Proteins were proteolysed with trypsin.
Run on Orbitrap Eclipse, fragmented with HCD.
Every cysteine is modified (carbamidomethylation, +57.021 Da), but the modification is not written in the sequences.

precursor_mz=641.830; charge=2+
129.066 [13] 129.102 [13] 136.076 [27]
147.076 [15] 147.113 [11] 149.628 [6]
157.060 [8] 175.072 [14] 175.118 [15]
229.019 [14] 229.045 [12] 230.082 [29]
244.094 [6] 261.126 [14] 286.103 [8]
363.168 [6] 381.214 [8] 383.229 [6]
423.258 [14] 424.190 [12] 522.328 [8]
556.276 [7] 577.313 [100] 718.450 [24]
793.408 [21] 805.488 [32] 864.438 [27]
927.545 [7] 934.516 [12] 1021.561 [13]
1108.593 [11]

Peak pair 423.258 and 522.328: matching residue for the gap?
The match is valine (V): gap 99.070, residue mass 99.068.

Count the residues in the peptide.
12 residues in total.

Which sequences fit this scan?
SSSSESPVVYLK 0.99

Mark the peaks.
129.10 → y1-H2O
136.08 → immonium Y
147.08 → a2
147.11 → y1
157.06 → b2-H2O
175.07 → b2
244.09 → b3-H2O
383.23 → SPVV internal
423.26 → y3
522.33 → y4
718.45 → y6
805.49 → y7
934.52 → y8
1021.56 → y9
1108.59 → y10

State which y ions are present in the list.
y1, y3, y4, y6, y7, y8, y9 and y10.

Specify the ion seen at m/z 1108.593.
The ion observed at m/z 1108.593 is y10. It represents the last 10 residues (SSESPVVYLK), charge 1+.